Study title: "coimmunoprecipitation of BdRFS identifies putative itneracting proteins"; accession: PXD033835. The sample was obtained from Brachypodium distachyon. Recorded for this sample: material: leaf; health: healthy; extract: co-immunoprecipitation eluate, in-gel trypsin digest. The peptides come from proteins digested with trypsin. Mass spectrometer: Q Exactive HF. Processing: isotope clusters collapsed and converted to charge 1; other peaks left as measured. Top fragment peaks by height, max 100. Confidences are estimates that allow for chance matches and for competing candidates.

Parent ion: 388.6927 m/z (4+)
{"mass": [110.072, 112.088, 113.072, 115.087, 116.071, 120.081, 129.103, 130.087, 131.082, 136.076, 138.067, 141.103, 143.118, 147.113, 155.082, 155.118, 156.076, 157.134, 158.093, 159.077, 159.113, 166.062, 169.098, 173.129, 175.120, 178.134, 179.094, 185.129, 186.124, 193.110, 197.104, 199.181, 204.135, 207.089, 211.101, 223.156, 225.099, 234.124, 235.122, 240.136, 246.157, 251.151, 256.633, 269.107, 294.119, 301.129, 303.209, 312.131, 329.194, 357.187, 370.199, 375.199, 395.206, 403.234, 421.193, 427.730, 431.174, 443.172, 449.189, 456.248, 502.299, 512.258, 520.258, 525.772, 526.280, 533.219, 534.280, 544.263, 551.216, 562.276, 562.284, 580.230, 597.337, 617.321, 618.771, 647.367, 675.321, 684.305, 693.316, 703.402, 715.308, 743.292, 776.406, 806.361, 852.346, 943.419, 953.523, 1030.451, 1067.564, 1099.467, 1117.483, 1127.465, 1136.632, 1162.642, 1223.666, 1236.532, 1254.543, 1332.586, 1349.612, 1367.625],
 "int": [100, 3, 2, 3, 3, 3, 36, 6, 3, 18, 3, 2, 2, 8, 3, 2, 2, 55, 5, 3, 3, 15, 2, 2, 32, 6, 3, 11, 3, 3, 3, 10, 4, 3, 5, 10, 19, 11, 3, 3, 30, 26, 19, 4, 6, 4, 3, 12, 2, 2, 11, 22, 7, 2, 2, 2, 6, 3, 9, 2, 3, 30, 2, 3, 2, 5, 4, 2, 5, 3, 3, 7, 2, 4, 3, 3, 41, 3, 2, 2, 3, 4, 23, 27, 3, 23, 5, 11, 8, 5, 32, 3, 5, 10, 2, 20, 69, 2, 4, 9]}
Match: ALLHSSHMYHEAR - high, 99%
Elemental formula: C67H102N22O19S; Share of listed intensity explained: 68%; Bonds covered: 11 of 12; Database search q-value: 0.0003; From protein: Dihydrolipoyl dehydrogenase (LOC100823154, I1HF32); Taxon: Brachypodium distachyon; Neutral mass: 1550.742 Da; Residues whose order the peaks leave open: A1-L2
Fragment assignments: imm(H) (110.072); imm(R-NH3) (112.088); imm(Y) (136.076); a(2) (157.134); y(1)-NH3 (158.093); y(1) (175.120); b(2) (185.129); int. HS-CO (197.104); int. HS-H2O (207.089); int. LH-CO (223.156); int. HS (225.099); y(2) (246.157); int. LH (251.151); y(4) 2+ (256.633); int. HM (269.107); int. HSS-H2O (294.119); int. YH (301.129); int. HSS (312.131); y(3)-H2O (357.187); y(3) (375.199); int. SSHM (443.172); int. HSSH (449.189); y(4) (512.258); y(10)-H2O 2+ (618.771); y(5) (675.321); y(6) (806.361); y(7) (943.419); y(8) (1030.451); y(9)-H2O (1099.467); y(9) (1117.483); y(10)-H2O (1236.532); y(10) (1254.543); y(11)-H2O (1349.612); y(11) (1367.625)